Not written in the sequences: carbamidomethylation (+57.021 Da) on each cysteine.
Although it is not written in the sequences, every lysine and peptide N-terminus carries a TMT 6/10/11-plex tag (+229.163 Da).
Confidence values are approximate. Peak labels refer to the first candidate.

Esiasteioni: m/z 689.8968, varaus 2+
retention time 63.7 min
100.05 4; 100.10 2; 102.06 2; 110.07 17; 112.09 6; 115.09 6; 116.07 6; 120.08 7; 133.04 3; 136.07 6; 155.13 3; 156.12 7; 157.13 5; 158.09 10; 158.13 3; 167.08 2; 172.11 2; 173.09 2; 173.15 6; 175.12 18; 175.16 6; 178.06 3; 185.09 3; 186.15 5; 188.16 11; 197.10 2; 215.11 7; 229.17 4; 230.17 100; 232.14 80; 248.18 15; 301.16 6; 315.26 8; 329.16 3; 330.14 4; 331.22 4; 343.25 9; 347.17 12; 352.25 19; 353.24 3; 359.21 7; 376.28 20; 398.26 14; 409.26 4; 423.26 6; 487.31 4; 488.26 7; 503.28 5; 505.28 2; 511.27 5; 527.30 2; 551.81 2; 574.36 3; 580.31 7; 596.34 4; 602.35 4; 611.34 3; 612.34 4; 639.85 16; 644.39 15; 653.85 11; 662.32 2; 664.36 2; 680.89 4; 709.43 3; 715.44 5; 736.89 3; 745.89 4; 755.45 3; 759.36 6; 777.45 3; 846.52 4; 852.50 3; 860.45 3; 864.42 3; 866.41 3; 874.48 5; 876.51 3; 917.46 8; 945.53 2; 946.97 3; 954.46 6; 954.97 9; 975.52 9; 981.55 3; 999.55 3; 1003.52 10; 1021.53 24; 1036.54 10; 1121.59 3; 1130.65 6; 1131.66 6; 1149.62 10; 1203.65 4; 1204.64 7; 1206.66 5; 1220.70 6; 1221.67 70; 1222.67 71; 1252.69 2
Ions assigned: 376.28 y1 | 527.30 y2 | 664.36 y3 | 777.45 y4 | 876.51 y5 | 1036.54 y6 | 343.25 b1 | 503.28 b2 | 602.35 b3 | 715.44 b4 | 852.50 b5 | 1003.52 b6 | 315.26 a1 | 574.36 a3 | 975.52 a6 | 680.89 precursor-H2O++ | 110.07 imm. H | 133.04 imm. C(cam) | 230.17 tag ion
Potential peptides: {"LCVLHEK and a sodium ion in place of a proton (+21.982 Da), position not fixed by the fragments": 0.40, "other": 0.60}

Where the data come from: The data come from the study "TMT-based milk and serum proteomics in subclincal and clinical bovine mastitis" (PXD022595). The sample under study is from Bos taurus. Conditions of this sample: material: serum. For digestion, trypsin was used. What were the spectra measured on? Q Exactive.